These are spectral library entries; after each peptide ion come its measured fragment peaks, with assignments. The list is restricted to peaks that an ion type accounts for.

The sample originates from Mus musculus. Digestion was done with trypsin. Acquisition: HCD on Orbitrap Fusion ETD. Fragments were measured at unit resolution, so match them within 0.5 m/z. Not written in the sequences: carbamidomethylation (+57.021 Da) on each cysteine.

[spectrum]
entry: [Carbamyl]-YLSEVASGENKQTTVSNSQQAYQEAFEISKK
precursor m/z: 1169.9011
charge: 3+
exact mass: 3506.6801
Ion at 207.10, int. 44.4 b1+; Ion at 362.31, int. 36.4 y3+; Ion at 389.27, int. 45.4 b3-H2O+
Ion at 475.35, int. 40.6 y4+; Ion at 518.30, int. 87.2 b4-H2O+; Ion at 536.34, int. 59.6 b4+
Ion at 635.39, int. 90.3 b5+; Ion at 706.39, int. 54.7 b6+; Ion at 751.58, int. 36.5 y6+
Ion at 822.56, int. 43.4 y7+; Ion at 825.82, int. 39.8 b15++; Ion at 885.92, int. 37.3 y15++
Ion at 929.57, int. 33.5 y16++; Ion at 951.62, int. 39.0 y8+; Ion at 1029.60, int. 45.7 y18++
Ion at 1079.76, int. 27.8 y9+; Ion at 1135.12, int. 29.1 y20-H2O++; Ion at 1242.74, int. 37.2 y10+
Ion at 1243.84, int. 31.9 y10+ 13C; Ion at 1313.75, int. 60.8 y11+; Ion at 1331.78, int. 28.7 b12-H2O+
Ion at 1437.33, int. 100.0 y26++; Ion at 1595.06, int. 35.5 y29++
Confidence: 90%

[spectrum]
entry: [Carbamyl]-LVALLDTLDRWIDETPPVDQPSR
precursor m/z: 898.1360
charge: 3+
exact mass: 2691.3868
Ion at 129.12, int. 14.9 a1+; Ion at 159.08, int. 25.1 Imm-W; Ion at 175.15, int. 13.7 y1+
Ion at 228.16, int. 5.6 a2+; Ion at 245.14, int. 6.2 y2-NH3+; Ion at 256.09, int. 39.1 b2+
Ion at 327.20, int. 71.5 b3+; Ion at 385.30, int. 14.4 b7++; Ion at 440.33, int. 34.9 b4+
Ion at 441.35, int. 8.4 b4+ 13C; Ion at 448.40, int. 100.0 y8++; Ion at 469.26, int. 7.5 y4-H2O+
Ion at 487.29, int. 29.2 y4+; Ion at 488.33, int. 8.7 y4+ 13C; Ion at 602.40, int. 5.9 y5+
Ion at 798.47, int. 32.3 y7+; Ion at 799.48, int. 12.7 y7+ 13C; Ion at 849.08, int. 8.8 b14++
Ion at 878.46, int. 5.8 y8-NH3+; Ion at 890.51, int. 6.0 b15-H2O++; Ion at 895.52, int. 99.0 y8+
Ion at 905.89, int. 7.8 y15++; Ion at 996.60, int. 11.8 y9+ or b17++; Ion at 1013.10, int. 15.3 y17++
Ion at 1061.61, int. 14.0 y18-H2O++; Ion at 1070.76, int. 28.2 y18++; Ion at 1125.58, int. 12.5 y10+
Ion at 1127.20, int. 36.8 y19++; Ion at 1153.69, int. 25.2 b10+; Ion at 1154.68, int. 8.4 b10+ 13C
Ion at 1183.76, int. 19.9 y20++; Ion at 1219.39, int. 20.1 y21++; Ion at 1240.71, int. 12.3 y11+
Ion at 1241.67, int. 7.1 y11+ 13C; Ion at 1339.90, int. 11.9 b11+
Confidence: 85%